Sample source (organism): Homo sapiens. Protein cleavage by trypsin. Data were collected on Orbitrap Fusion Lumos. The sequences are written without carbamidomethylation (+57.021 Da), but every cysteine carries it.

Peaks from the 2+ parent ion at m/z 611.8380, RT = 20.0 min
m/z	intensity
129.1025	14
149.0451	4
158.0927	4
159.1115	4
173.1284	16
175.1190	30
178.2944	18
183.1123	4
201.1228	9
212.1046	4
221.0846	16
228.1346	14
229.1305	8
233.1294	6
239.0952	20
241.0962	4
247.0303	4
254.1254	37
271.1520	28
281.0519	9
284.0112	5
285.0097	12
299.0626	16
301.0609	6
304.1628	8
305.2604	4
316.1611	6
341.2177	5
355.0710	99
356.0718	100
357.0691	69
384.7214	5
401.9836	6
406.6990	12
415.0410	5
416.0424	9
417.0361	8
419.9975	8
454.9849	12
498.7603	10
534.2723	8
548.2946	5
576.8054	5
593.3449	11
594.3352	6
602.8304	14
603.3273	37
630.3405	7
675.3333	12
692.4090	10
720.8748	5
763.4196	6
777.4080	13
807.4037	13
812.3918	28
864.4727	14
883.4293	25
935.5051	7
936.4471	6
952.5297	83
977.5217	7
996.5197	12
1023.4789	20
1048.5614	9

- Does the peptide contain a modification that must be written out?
  Nope.

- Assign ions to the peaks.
  175.1190: y1 +R, 593.3449: y5, 692.4090: y6 +V, 952.5297: y8 +PY, 271.1520: b2 +NR, 630.3405: b5 +PYV, 777.4080: b6 +F, 977.5217: b8 +LS, 1048.5614: b9 +A, 158.0927: y1-NH3, 229.1305: y2-NH3, 316.1611: y3-NH3, 935.5051: y8-NH3, 254.1254: b2-NH3, 602.8304: p-H2O^2+, 603.3273: p-NH3^2+

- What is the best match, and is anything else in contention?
  NRPYVFLSAR (prob. 99%)